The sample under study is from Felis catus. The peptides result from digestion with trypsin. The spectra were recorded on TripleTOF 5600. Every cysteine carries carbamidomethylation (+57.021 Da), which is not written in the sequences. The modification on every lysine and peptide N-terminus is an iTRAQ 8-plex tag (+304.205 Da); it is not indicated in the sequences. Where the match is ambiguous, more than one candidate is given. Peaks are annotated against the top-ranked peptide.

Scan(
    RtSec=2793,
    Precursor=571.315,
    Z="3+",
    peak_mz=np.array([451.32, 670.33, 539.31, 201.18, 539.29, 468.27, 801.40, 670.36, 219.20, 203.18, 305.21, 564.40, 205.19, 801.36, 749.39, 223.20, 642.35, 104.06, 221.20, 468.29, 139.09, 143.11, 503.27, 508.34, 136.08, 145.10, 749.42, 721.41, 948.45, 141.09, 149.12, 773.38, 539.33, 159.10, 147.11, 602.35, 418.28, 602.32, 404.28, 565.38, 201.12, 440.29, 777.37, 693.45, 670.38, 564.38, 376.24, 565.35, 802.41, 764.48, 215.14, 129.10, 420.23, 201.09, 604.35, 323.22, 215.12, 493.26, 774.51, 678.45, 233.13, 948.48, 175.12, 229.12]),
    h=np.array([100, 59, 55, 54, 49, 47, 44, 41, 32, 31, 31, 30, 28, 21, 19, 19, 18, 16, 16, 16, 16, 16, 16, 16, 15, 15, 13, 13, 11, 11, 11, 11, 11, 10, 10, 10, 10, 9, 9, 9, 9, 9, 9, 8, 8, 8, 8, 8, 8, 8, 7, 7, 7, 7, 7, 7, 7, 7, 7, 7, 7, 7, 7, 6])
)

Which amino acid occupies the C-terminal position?
The residue is lysine (K).

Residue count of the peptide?
9 residues long.

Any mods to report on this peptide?
No.

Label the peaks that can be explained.
451.32 y1, 564.40 y2, 693.45 y3, 764.48 y4, 468.27 b1, 539.31 b2, 670.36 b3, 801.40 b4, 948.45 b5, 440.29 a1, 642.35 a3, 104.06 Imm-M, 136.08 Imm-Y, 305.21 intact tag

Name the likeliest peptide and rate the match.
YAMMFAELK 99%

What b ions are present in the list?
b1, b2, b3, b4 and b5.